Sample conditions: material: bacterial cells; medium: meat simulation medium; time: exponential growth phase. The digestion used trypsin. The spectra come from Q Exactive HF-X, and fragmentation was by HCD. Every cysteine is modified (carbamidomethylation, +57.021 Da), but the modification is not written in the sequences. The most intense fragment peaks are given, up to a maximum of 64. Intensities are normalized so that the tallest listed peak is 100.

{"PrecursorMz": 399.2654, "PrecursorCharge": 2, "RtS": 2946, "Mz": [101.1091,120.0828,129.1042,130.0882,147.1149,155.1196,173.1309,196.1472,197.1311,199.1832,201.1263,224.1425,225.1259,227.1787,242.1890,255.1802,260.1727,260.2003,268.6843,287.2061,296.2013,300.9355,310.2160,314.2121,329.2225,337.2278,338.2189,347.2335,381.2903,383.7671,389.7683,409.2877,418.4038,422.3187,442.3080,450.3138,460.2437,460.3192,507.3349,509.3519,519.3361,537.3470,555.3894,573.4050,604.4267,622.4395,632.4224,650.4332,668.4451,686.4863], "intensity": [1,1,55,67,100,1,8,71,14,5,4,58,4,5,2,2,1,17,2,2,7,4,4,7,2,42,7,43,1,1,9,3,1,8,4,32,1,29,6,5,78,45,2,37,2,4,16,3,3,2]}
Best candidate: (-17.03)-QLLLSIK
How sure: almost certain
PTMs: cyclisation to pyroglutamate on the N-terminus
Elemental formula: C38H68N8O10
Monoisotopic mass: 796.5058 Da
Explained intensity: 48%
Cleavages seen: 6 of 6
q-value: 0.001
Species: Carnobacterium divergens
Order taken from the database: none
Explained peaks: 147.1149: y1; 130.0882: y1-NH3; 129.1042: y1-H2O; 347.2335: y3; 573.4050: y5; 460.3192: y4; 260.2003: y2; 197.1311: a2; 314.2121: LLS internal; 296.2013: LLS-H2O internal; 442.3080: y4-H2O; 225.1259: b2; 310.2160: a3; 242.1890: y2-H2O; 287.2061: y5(2+); 555.3894: y5-H2O; 329.2225: y3-H2O; 686.4863: y6; 101.1091: immonium K